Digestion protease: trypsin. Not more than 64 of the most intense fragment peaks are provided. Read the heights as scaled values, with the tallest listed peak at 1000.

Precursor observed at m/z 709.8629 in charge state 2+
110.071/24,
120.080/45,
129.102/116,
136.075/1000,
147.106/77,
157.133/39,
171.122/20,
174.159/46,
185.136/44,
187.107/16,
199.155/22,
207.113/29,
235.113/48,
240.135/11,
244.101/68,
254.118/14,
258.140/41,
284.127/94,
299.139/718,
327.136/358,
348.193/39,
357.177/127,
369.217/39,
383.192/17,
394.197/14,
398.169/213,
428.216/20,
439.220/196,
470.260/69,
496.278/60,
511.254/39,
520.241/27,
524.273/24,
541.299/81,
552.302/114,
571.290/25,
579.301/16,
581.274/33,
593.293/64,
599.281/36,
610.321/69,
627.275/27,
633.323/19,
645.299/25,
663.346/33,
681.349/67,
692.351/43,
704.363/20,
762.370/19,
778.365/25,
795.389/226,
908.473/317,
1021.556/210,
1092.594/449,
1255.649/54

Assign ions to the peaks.
129.102 [y1-H2O] | 136.075 [Imm-Y] | 299.139 [a2] | 327.136 [b2] | 348.193 [int(YAL)] | 357.177 [int(LNE)] | 398.169 [b3] | 439.220 [y3] | 470.260 [int(LLNE)] | 511.254 [b4] | 520.241 [int(NEIY)] | 552.302 [y4] | 681.349 [y5] | 778.365 [y6-NH3] | 795.389 [y6] | 908.473 [y7] | 1021.556 [y8] | 1092.594 [y9] | 1255.649 [y10]

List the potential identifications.
YYALLNEIYEK, probability 99%

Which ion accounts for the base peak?
The ion Imm-Y accounts for m/z 136.075: the immonium ion of tyrosine.